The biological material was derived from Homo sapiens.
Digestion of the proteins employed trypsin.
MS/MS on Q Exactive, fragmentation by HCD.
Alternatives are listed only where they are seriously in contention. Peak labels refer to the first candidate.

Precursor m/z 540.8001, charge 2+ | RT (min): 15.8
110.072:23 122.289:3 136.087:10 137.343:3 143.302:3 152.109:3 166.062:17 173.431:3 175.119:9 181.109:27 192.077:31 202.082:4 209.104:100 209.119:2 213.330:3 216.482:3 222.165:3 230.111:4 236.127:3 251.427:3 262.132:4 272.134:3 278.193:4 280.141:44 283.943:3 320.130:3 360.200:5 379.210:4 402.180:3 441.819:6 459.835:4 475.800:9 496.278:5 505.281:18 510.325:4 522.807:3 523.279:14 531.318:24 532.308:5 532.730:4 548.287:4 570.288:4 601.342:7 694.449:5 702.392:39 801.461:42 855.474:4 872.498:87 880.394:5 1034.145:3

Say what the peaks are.
b2: 209.104
y8: 872.498
b3: 280.141
y7: 801.461
y6: 702.392
a2: 181.109
imm. H: 110.072
y9 2+: 505.281
y1: 175.119
y5: 601.342
y3: 360.200
y9-H2O 2+: 496.278
b4: 379.210
y8-NH3: 855.474
b3-H2O: 262.132
y2-NH3: 272.134

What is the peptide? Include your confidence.
AHAVTQLANR
P(correct): 99%